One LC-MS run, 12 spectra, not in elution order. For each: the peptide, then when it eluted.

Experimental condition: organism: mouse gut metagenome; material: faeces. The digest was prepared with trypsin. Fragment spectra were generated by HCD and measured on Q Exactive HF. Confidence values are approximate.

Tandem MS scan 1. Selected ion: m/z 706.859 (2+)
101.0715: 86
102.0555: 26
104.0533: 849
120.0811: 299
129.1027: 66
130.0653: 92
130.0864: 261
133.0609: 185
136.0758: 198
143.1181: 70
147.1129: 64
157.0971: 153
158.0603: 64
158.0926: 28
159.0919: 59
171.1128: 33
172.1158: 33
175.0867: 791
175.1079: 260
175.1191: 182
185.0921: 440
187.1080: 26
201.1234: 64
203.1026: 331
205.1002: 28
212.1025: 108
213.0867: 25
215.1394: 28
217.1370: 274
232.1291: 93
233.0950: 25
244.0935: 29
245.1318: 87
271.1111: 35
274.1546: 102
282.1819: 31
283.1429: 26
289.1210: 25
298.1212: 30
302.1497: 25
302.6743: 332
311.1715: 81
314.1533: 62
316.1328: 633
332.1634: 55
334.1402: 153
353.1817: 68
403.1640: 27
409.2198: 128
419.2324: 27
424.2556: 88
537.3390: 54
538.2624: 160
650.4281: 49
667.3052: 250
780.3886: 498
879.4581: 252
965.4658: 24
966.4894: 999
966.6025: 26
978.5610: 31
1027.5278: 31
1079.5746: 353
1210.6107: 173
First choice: TTMISVLEESFR (prob. 99%)
Labelled peaks: 175.1191 is y1, 409.2198 is y3, 538.2624 is y4, 667.3052 is y5, 780.3886 is y6, 879.4581 is y7, 966.4894 is y8, 1079.5746 is y9, 1210.6107 is y10, 203.1026 is b2, 334.1402 is b3, 158.0926 is y1-NH3, 185.0921 is b2-H2O, 316.1328 is b3-H2O, 175.1079 is a2, 187.1080 is internal SV, 201.1234 is internal IS, 205.1002 is internal TM-CO, 217.1370 is internal MI-CO, 233.0950 is internal TM, 245.1318 is internal MI, 314.1533 is internal MIS-H2O, 332.1634 is internal MIS, 102.0555 is immonium E, 104.0533 is immonium M, 120.0811 is immonium F
RT: 111.6 min

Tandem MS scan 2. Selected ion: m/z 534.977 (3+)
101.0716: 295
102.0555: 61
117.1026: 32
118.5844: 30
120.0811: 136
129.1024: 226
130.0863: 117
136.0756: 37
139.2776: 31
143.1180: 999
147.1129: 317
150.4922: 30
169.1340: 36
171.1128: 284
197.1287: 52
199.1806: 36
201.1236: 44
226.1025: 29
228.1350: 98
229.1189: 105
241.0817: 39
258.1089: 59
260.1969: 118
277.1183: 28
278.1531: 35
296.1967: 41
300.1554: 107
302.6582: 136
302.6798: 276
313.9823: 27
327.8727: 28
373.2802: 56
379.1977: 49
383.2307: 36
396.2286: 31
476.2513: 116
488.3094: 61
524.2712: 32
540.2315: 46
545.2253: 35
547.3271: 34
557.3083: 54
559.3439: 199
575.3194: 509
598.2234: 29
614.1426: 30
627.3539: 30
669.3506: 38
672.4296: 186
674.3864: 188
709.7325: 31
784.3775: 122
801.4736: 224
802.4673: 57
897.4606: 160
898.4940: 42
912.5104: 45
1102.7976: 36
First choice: KYSPVVQELADLIK (prob. 99%)
Labelled peaks: 147.1129 is y1, 260.1969 is y2, 373.2802 is y3, 488.3094 is y4, 559.3439 is y5, 672.4296 is y6, 801.4736 is y7, 379.1977 is b3, 476.2513 is b4, 575.3194 is b5, 674.3864 is b6, 129.1024 is y1-H2O, 130.0863 is y1-NH3, 912.5104 is y8-NH3, 557.3083 is b5-H2O, 547.3271 is a5, 296.1967 is internal PVV, 300.1554 is internal LAD, 383.2307 is internal SPVV, 101.0716 is immonium Q, 102.0555 is immonium E, 136.0756 is immonium Y
RT: 107.8 min

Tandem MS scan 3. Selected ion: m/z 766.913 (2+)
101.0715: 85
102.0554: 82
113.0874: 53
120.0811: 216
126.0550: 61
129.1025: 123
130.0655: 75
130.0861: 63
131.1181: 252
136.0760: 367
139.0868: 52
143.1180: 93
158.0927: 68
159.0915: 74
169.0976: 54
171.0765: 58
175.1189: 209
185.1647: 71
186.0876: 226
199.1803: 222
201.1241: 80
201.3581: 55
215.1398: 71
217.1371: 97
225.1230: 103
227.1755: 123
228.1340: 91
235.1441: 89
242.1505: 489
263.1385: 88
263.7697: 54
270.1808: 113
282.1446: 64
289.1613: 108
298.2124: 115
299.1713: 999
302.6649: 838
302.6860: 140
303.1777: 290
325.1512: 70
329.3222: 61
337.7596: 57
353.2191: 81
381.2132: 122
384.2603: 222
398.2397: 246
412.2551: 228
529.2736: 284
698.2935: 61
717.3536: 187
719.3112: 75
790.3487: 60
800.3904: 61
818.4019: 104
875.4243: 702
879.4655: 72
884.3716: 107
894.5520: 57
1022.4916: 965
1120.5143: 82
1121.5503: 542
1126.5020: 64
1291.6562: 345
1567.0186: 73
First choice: IQGLVFGTSTPEQR (prob. 99%)
Labelled peaks: 175.1189 is y1, 303.1777 is y2, 529.2736 is y4, 717.3536 is y6, 818.4019 is y7, 875.4243 is y8, 1022.4916 is y9, 1121.5503 is y10, 1291.6562 is y12, 242.1505 is b2, 299.1713 is b3, 412.2551 is b4, 158.0927 is y1-NH3, 800.3904 is y7-H2O, 225.1230 is b2-NH3, 282.1446 is b3-NH3, 384.2603 is a4, 186.0876 is internal QG, 270.1808 is internal GLV, 398.2397 is internal QGLV, 101.0715 is immonium Q, 102.0554 is immonium E, 120.0811 is immonium F
RT: 58.0 min

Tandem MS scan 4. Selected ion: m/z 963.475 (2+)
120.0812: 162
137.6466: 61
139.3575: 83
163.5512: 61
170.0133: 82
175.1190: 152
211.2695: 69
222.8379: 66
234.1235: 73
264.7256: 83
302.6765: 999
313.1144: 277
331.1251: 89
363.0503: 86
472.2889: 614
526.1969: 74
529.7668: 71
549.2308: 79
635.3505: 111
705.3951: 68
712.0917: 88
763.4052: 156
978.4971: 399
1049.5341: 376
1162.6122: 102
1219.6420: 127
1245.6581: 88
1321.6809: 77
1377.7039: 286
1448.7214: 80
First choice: ESNFAGTGLASQGAYPTVR (prob. 99%)
Labelled peaks: 175.1190 is y1, 472.2889 is y4, 635.3505 is y5, 763.4052 is y7, 978.4971 is y9, 1049.5341 is y10, 1162.6122 is y11, 1219.6420 is y12, 1377.7039 is y14, 1448.7214 is y15, 331.1251 is b3, 549.2308 is b5, 313.1144 is b3-H2O, 120.0812 is immonium F
RT: 56.3 min

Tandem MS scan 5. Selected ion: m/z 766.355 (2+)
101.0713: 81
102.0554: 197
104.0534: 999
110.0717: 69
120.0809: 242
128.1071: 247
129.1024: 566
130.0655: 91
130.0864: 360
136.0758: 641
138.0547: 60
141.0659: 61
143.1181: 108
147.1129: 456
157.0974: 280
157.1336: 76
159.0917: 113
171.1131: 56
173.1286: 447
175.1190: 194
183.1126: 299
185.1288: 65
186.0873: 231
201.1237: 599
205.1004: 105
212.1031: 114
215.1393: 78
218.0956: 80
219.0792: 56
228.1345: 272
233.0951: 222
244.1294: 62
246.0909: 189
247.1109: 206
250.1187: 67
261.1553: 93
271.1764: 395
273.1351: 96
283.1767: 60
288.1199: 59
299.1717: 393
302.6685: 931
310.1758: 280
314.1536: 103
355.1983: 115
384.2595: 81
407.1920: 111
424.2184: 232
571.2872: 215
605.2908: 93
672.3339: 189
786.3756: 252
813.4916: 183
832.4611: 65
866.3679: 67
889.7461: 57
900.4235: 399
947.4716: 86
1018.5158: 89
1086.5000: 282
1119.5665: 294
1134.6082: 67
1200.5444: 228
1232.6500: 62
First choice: VTMNWNNTFNYK (prob. 99%)
Labelled peaks: 147.1129 is y1, 310.1758 is y2, 424.2184 is y3, 571.2872 is y4, 672.3339 is y5, 786.3756 is y6, 900.4235 is y7, 1086.5000 is y8, 1200.5444 is y9, 201.1237 is b2, 129.1024 is y1-H2O, 130.0864 is y1-NH3, 407.1920 is y3-NH3, 183.1126 is b2-H2O, 314.1536 is b3-H2O, 173.1286 is a2, 205.1004 is internal TM-CO, 218.0956 is internal MN-CO, 233.0951 is internal TM, 246.0909 is internal MN, 104.0534 is immonium M, 120.0809 is immonium F, 136.0758 is immonium Y, 159.0917 is immonium W
RT: 68.8 min

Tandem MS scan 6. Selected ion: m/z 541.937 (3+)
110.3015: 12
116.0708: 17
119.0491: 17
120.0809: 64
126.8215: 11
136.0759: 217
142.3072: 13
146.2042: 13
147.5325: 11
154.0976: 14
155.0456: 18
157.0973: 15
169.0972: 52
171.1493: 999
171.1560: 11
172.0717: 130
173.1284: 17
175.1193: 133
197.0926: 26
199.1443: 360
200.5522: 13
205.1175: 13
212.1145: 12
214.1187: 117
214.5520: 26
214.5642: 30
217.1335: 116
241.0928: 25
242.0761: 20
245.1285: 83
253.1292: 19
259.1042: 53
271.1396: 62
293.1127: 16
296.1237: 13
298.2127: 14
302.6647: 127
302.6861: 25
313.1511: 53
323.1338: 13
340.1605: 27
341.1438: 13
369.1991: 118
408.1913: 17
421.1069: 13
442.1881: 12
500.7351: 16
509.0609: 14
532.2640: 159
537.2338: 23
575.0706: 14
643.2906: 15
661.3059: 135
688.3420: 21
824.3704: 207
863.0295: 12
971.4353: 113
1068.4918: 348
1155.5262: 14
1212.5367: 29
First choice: VVVNGSPFYEYGHR (prob. 99%)
Labelled peaks: 175.1193 is y1, 369.1991 is y3, 532.2640 is y4, 661.3059 is y5, 824.3704 is y6, 971.4353 is y7, 1068.4918 is y8, 1155.5262 is y9, 1212.5367 is y10, 199.1443 is b2, 298.2127 is b3, 643.2906 is y5-H2O, 171.1493 is a2, 172.0717 is internal NG, 214.1187 is internal VN, 217.1335 is internal PF-CO, 241.0928 is internal NGS-H2O, 245.1285 is internal PF, 259.1042 is internal NGS, 271.1396 is internal VNG, 293.1127 is internal YE, 408.1913 is internal PFY, 537.2338 is internal PFYE, 120.0809 is immonium F, 136.0759 is immonium Y
RT: 47.9 min

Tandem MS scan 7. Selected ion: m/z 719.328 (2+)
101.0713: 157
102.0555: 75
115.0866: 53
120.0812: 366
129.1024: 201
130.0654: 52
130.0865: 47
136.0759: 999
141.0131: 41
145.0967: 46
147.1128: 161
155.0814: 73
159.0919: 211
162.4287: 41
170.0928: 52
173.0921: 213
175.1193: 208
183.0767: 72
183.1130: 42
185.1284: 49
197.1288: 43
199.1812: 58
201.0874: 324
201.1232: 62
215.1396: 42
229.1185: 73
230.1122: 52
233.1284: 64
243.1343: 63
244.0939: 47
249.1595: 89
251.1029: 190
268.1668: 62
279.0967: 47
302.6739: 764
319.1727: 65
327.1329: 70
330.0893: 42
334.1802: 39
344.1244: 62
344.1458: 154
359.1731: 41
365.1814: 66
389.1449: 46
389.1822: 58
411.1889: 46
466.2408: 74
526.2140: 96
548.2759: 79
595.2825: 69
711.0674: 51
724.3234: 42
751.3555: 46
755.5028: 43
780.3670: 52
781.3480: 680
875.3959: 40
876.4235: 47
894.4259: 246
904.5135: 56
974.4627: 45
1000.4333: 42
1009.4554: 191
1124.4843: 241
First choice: EALDDLGEEFSGR (prob. 99%)
Labelled peaks: 175.1193 is y1, 319.1727 is y3, 466.2408 is y4, 595.2825 is y5, 724.3234 is y6, 781.3480 is y7, 894.4259 is y8, 1009.4554 is y9, 1124.4843 is y10, 201.0874 is b2, 876.4235 is y8-H2O, 183.0767 is b2-H2O, 411.1889 is b4-H2O, 526.2140 is b5-H2O, 102.0555 is a1, 173.0921 is a2, 344.1458 is internal LDD, 120.0812 is immonium F
RT: 70.2 min

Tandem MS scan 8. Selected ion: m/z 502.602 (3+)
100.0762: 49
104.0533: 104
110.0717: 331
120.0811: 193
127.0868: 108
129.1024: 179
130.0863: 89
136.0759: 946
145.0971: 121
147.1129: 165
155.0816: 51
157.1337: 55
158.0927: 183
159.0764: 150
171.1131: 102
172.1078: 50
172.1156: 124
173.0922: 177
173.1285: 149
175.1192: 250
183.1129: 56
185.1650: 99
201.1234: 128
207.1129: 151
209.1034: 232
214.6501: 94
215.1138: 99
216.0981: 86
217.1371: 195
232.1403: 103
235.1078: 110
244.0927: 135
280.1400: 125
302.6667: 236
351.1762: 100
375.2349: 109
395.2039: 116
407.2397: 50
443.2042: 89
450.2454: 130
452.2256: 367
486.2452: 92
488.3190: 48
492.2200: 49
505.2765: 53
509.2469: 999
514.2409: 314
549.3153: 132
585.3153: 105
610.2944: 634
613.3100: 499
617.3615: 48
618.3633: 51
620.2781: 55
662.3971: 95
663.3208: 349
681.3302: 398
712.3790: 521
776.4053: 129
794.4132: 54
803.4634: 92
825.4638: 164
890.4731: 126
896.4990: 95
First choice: YAAHAVVLATGGYGR (prob. 99%)
Labelled peaks: 175.1192 is y1, 232.1403 is y2, 395.2039 is y3, 452.2256 is y4, 509.2469 is y5, 610.2944 is y6, 681.3302 is y7, 794.4132 is y8, 235.1078 is b2, 443.2042 is b4, 514.2409 is b5, 613.3100 is b6, 712.3790 is b7, 825.4638 is b8, 896.4990 is b9, 158.0927 is y1-NH3, 215.1138 is y2-NH3, 492.2200 is y5-NH3, 663.3208 is y7-H2O, 776.4053 is y8-H2O, 207.1129 is a2, 486.2452 is a5, 585.3153 is a6, 145.0971 is internal AT-CO, 155.0816 is internal AT-H2O, 159.0764 is internal TG, 171.1131 is internal AV, 173.0922 is internal AT, 209.1034 is internal AH, 216.0981 is internal TGG, 280.1400 is internal AAH, 351.1762 is internal AAHA, 407.2397 is internal HAVV, 110.0717 is immonium H, 136.0759 is immonium Y
RT: 35.6 min

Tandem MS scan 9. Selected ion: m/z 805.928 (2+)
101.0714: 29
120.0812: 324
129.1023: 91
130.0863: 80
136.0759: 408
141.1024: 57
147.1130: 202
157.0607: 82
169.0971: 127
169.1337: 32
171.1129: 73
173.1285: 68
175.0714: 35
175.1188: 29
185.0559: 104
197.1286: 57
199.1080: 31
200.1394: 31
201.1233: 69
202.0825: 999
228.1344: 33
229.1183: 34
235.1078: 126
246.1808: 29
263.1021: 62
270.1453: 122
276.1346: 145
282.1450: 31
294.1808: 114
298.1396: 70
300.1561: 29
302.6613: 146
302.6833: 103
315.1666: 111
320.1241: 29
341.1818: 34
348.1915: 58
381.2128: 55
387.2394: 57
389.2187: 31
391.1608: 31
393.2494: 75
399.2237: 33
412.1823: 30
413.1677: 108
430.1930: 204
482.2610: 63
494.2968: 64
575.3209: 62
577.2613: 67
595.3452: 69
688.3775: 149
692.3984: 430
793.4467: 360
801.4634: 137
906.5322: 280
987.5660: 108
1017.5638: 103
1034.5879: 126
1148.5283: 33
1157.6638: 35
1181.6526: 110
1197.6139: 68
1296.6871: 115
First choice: SNLDFQITPTTVFK (prob. 99%)
Labelled peaks: 147.1130 is y1, 294.1808 is y2, 393.2494 is y3, 494.2968 is y4, 595.3452 is y5, 692.3984 is y6, 793.4467 is y7, 906.5322 is y8, 1034.5879 is y9, 1181.6526 is y10, 1296.6871 is y11, 202.0825 is b2, 315.1666 is b3, 430.1930 is b4, 577.2613 is b5, 129.1023 is y1-H2O, 130.0863 is y1-NH3, 1017.5638 is y9-NH3, 185.0559 is b2-NH3, 298.1396 is b3-NH3, 412.1823 is b4-H2O, 413.1677 is b4-NH3, 171.1129 is internal TP-CO, 173.1285 is internal TV-CO, 199.1080 is internal TP, 200.1394 is internal NL-CO, 201.1233 is internal TV, 228.1344 is internal NL, 229.1183 is internal LD, 235.1078 is internal DF-CO, 263.1021 is internal DF, 276.1346 is internal FQ, 282.1450 is internal TPT-H2O, 300.1561 is internal TPT, 348.1915 is internal TVF, 389.2187 is internal FQI, 391.1608 is internal DFQ, 399.2237 is internal PTTV, 101.0714 is immonium Q, 120.0812 is immonium F
RT: 94.8 min

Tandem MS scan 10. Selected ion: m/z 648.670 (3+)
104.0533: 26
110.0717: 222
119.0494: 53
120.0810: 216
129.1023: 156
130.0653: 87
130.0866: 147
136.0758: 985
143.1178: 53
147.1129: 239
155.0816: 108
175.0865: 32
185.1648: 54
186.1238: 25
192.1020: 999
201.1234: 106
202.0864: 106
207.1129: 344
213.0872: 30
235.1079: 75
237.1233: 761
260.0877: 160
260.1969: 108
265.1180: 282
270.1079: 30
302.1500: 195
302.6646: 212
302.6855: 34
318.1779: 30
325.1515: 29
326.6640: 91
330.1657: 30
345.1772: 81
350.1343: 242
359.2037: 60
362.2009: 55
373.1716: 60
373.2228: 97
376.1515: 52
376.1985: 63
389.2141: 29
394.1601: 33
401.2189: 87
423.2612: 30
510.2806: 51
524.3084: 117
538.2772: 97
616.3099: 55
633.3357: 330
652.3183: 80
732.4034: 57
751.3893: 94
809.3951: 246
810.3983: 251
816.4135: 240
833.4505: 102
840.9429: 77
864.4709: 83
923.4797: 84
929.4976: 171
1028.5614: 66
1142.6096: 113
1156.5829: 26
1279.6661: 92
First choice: YTPGFVHNVIYETYLK (prob. 99%)
Labelled peaks: 147.1129 is y1, 260.1969 is y2, 423.2612 is y3, 524.3084 is y4, 816.4135 is y6, 929.4976 is y7, 1028.5614 is y8, 1142.6096 is y9, 1279.6661 is y10, 265.1180 is b2, 129.1023 is y1-H2O, 130.0866 is y1-NH3, 237.1233 is a2, 155.0816 is internal PG, 302.1500 is internal PGF, 376.1515 is internal YET-H2O, 394.1601 is internal YET, 401.2189 is internal PGFV, 538.2772 is internal PGFVH, 652.3183 is internal PGFVHN, 110.0717 is immonium H, 120.0810 is immonium F, 136.0758 is immonium Y
RT: 87.0 min

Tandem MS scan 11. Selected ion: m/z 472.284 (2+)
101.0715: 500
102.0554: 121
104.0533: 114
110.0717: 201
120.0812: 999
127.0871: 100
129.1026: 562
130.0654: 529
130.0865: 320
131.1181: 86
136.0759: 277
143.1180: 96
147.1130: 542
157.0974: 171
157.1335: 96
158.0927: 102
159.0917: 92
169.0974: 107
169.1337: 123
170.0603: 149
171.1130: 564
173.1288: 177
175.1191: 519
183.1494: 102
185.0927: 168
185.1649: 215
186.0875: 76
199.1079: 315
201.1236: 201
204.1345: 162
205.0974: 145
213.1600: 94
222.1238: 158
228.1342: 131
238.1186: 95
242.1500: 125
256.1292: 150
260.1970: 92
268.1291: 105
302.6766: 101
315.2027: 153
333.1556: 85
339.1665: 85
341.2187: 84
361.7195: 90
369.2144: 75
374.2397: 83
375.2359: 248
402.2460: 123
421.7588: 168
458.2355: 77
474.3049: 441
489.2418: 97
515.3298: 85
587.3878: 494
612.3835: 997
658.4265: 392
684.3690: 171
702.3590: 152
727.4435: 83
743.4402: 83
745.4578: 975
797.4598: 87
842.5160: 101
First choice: TPSALVLSR (prob. 99%)
Labelled peaks: 175.1191 is y1, 375.2359 is y3, 474.3049 is y4, 587.3878 is y5, 658.4265 is y6, 745.4578 is y7, 842.5160 is y8, 421.7588 is y8++, 199.1079 is b2, 158.0927 is y1-NH3, 727.4435 is y7-H2O, 268.1291 is b3-H2O, 339.1665 is b4-H2O, 171.1130 is a2, 238.1186 is internal PSA-H2O, 256.1292 is internal PSA, 369.2144 is internal PSAL
RT: 34.2 min

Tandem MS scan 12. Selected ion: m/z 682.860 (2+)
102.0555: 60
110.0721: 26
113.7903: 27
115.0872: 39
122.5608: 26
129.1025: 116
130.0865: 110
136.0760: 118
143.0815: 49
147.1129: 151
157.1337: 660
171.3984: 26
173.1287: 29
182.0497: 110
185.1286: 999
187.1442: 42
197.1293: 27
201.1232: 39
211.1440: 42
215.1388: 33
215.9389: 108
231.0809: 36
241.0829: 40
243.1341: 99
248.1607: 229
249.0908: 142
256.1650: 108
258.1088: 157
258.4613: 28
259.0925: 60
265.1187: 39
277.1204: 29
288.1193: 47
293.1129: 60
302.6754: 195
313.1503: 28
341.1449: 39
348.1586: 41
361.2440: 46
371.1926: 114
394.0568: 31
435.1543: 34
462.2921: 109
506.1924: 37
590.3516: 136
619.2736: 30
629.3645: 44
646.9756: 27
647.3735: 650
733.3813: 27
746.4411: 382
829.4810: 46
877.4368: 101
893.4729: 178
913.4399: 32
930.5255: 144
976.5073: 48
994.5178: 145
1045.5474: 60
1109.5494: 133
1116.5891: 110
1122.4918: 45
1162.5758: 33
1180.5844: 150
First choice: IAADTM[+15.9949]VGGATLTK (prob. 99%)
Labelled peaks: 147.1129 is y1, 248.1607 is y2, 361.2440 is y3, 462.2921 is y4, 590.3516 is y6, 647.3735 is y7, 746.4411 is y8, 893.4729 is y9, 994.5178 is y10, 1109.5494 is y11, 1180.5844 is y12, 185.1286 is b2, 256.1650 is b3, 371.1926 is b4, 619.2736 is b6, 129.1025 is y1-H2O, 130.0865 is y1-NH3, 629.3645 is y7-H2O, 829.4810 is y9-CH4SO, 930.5255 is y10-CH4SO, 976.5073 is y10-H2O, 1045.5474 is y11-CH4SO, 1116.5891 is y12-CH4SO, 1162.5758 is y12-H2O, 157.1337 is a2, 115.0872 is internal AA-CO, 143.0815 is internal AA, 187.1442 is internal TL-CO, 197.1293 is internal TL-H2O, 215.1388 is internal TL, 231.0809 is internal TM[+15.9949]-H2O, 249.0908 is internal TM[+15.9949], 258.1088 is internal AAD, 288.1193 is internal ADT, 348.1586 is internal TM[+15.9949]V, 435.1543 is internal ADTM[+15.9949]
RT: 28.7 min